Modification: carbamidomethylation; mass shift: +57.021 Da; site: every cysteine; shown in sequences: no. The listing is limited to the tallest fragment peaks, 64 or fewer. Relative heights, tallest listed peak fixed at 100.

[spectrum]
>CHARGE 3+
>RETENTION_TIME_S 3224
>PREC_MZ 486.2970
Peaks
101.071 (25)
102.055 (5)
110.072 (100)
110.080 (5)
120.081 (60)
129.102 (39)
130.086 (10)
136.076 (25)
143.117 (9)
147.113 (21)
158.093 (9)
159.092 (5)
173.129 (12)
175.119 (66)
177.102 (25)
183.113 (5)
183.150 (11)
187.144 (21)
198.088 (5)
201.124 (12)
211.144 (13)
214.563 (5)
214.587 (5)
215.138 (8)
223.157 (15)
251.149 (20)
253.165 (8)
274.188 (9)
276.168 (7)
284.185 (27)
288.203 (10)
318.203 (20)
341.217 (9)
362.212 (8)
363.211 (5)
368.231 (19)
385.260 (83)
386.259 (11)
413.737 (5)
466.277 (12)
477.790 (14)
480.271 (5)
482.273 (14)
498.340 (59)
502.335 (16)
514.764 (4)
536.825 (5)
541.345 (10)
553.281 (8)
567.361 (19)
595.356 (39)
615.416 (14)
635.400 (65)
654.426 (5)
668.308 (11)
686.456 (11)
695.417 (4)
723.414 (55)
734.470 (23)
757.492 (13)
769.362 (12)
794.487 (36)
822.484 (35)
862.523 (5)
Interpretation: LRDPLQVHLPIR (0.99)
Modified residues: none
Chemical formula: C66H113N21O16
Theoretical neutral mass: 1455.8674 Da
Bonds covered: 8 of 11
Organism: Dreissena polymorpha
Order taken from the database: L1-P4
Peaks accounted for: immonium Q 101.071; immonium H 110.072; y1-NH3 158.093; y1 175.119; PL-CO internal 183.150; PL internal 211.144; HL-CO internal 223.157; HL internal 251.149; b2-NH3 253.165; y2 288.203; y5++ 318.203; LQV internal 341.217; b6++ 362.212; y3-NH3 368.231; y3 385.260; b8++ 480.271; b4 482.273; y4 498.340; a5 567.361; b5 595.356; y5 635.400; a6 695.417; b6 723.414; y6 734.470; a7 794.487; b7 822.484; y7 862.523
Likely co-fragmented peptide: QSAALTLLR, 2+, precursor 486.80. Ions: y4 502.335; y5 615.416; y6 686.456; y7 757.492

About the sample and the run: Origin (species): Dreissena polymorpha. Protease: trypsin. Instrument: Q Exactive.